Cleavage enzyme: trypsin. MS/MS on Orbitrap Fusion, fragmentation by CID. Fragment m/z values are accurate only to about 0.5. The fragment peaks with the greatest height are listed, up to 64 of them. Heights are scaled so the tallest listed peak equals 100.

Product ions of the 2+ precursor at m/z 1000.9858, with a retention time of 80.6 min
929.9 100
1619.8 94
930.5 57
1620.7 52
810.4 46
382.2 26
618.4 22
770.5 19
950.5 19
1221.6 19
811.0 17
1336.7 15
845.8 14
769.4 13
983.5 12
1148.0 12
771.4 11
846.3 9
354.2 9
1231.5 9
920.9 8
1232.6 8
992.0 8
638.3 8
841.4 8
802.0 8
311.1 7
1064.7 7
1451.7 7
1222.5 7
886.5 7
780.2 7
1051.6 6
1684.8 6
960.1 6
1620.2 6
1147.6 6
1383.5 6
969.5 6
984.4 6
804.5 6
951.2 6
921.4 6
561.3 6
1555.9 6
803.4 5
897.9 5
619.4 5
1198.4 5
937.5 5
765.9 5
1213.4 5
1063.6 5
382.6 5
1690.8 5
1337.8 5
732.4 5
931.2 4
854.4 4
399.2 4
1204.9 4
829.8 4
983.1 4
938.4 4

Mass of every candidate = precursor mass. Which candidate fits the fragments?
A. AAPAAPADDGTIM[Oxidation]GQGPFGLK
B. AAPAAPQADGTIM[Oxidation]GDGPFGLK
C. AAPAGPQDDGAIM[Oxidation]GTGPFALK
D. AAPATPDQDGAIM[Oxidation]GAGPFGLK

Answer: A

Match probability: 0.99
Fragment ions: 311.1 = b4, 354.2 = a5, 382.2 = b5, 561.3 = y5, 618.4 = y6, 619.4 = y6 isotope, 803.4 = y8, 810.4 = y16++, 845.8 = y17++, 920.9 = y19-H2O++, 929.9 = y19++, 938.4 = b11, 950.5 = y9, 992.0 = precursor-H2O++, 1051.6 = b12, 1063.6 = y10, 1147.6 = y11-NH3, 1198.4 = b13, 1221.6 = y12, 1222.5 = y12 isotope, 1336.7 = y13, 1337.8 = y13 isotope, 1451.7 = y14, 1619.8 = y16, 1684.8 = b18, 1690.8 = y17